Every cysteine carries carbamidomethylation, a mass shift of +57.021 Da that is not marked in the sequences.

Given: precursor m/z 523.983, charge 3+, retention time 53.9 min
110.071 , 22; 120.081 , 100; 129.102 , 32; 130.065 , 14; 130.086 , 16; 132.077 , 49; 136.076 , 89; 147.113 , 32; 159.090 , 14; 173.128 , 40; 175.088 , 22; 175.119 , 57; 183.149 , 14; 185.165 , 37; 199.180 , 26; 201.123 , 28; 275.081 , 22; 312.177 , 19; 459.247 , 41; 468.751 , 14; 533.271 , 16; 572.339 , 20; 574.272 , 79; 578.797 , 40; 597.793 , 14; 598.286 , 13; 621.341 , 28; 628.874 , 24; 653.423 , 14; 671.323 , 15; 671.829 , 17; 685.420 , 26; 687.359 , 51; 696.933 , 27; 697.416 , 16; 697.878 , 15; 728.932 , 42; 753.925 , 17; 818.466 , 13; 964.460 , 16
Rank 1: LSLILRQPM[Oxidation]ILEK (90%)
PTMs: oxidation on M9; Elemental formula: C71H128N18O19S; Explained intensity: 24%; Bonds covered: 5 of 12; Protein match: Elongation factor Tu, mitochondrial (Tufm, Q8BFR5)
Fragment ions:
147.113: y1 +K
572.339: y9++
628.874: y10++ +I
685.420: y11++ +L
728.932: y12++ +S
201.123: b2 +LS
129.102: y1-H2O
130.086: y1-NH3
696.933: y12-CH4SO++
173.128: a2

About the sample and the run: The study covers Homo sapiens and Mus musculus. Sample details: strain: C57BL/6; material: cerebellum; genotype: Sacs knockout; extract: whole tissue lysate (8 M urea); method: Orbitrap Exploris 480. Digested with trypsin. How were the ions fragmented? By HCD.